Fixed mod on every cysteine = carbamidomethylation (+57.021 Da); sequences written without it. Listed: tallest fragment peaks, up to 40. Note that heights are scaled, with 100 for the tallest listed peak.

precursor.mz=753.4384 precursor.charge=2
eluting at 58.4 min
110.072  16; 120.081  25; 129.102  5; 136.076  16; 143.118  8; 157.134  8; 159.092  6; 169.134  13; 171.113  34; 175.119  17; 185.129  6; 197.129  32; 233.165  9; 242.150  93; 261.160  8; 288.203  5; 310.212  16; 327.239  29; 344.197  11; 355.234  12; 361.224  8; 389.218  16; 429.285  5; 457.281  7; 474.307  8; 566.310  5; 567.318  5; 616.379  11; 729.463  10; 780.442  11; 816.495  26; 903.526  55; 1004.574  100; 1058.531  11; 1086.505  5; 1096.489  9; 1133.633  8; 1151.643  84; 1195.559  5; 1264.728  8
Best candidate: LGALFTSSINTLIR, 99%
Precursor error: +0.6 ppm
Matched intensity: 76%
Backbone bonds with an ion: 10 of 13
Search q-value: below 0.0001
Precursor neutral mass: 1504.862 Da
Peak labels: 175.119 y1; 288.203 y2; 616.379 y5; 729.463 y6; 816.495 y7; 903.526 y8; 1004.574 y9; 1151.643 y10; 1264.728 y11; 171.113 b2; 242.150 b3; 355.234 b4; 1133.633 y10-H2O; 567.318 y10-H2O++; 143.118 a2; 327.239 a4; 157.134 int. AL-CO; 185.129 int. AL; 233.165 int. LF-CO; 261.160 int. LF; 389.218 int. GALF; 120.081 imm F

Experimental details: The sample analysed here came from Cupriavidus necator H16. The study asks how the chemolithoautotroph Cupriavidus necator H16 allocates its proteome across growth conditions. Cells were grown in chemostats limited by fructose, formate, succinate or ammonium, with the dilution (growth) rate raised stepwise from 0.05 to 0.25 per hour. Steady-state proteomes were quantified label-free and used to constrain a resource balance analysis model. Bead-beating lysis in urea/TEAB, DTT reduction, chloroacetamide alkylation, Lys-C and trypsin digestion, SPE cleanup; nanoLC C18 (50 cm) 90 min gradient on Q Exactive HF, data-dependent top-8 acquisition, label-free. Conditions of this sample: strain: H16 (DSM 428); genome: GCA_000009285.2; material: whole cells; setting: chemostat steady state; medium: minimal medium, ammonium limitation (fructose carbon source); dilution rate: 0.20 per hour. Digestion: trypsin. Peptides were fragmented with HCD and the spectra were recorded on Q Exactive HF.